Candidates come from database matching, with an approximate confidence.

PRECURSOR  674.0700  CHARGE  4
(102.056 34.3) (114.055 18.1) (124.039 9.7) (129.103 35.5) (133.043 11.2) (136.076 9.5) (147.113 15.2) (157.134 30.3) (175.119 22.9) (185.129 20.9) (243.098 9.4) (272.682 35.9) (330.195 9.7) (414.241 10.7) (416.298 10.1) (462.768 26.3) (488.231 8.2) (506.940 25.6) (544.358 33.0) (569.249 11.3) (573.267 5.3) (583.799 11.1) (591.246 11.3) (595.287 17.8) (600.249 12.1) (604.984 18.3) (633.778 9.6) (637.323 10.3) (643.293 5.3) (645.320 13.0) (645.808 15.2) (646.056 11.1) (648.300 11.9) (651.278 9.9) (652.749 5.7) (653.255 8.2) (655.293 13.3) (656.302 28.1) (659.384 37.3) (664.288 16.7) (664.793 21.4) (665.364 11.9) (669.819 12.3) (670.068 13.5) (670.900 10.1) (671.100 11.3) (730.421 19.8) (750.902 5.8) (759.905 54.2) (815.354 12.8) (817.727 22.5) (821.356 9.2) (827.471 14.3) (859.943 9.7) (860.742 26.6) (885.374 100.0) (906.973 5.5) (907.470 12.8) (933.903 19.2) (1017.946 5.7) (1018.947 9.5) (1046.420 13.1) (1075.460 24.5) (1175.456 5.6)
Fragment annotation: y1 +R (175.119), y3 +LK (416.298), y5 +GA (544.358), y5^2+ (272.682), y6 +D (659.384), y6^2+ (330.195), y7 +A (730.421), y8 +P (827.471), y8^2+ (414.241), y9^2+ +P (462.768), y14^2+ (759.905), y14^3+ (506.940), y16^2+ +AE (859.943), y22^3+ (817.727), y23^3+ +E (860.742), y23^4+ (645.808), b1 +(ac)-A (114.055), b2 +E (243.098), b7 (815.354), b9 +C(cam)A (1046.420), b10 +E (1175.456), b15^2+ (885.374), b16^2+ +P (933.903), b17^3+ +P (655.293), b18^2+ +A (1017.946), b19^2+ +D (1075.460), y14-18^2+ (750.902), parent-17^4+ (669.819), internal AL-28 (157.134), internal AL (185.129), internal PPRDE (595.287), Imm-E (102.056), Imm-C(cam) (133.043), y23^4+ iso1 (646.056), parent-17^4+ iso1 (670.068)
Candidate: (ac)-AEGERTEC(cam)AEPPRDEPPADGALKR
Match probability: 0.99
PTMs: acetylation on the N-terminus and carbamidomethylation on C8
Molecular formula: C110H177N35O42S
Theoretical neutral mass: 2692.2511 Da
Error: -0.1 ppm
Bond coverage: 13 of 23
Source protein: Serine/threonine-protein phosphatase 5 (PPP5C, P53041)
Protein positions: 4-27
Organism: Homo sapiens
Neutral mass: 2692.251 Da
Residues the ladder does not order: G3-E7, P11-E15, G20-A21, L22-K23

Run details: Sampled organism(s): Homo sapiens. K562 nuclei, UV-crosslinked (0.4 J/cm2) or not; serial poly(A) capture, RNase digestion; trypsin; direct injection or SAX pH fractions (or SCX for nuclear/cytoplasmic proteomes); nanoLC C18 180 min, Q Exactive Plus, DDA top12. The sample: strain: K562; material: cytoplasmic fraction; extract: total protein; method: nanoLC-MS/MS Q Exactive Plus, data-dependent. The technique used to fragment the peptides was HCD.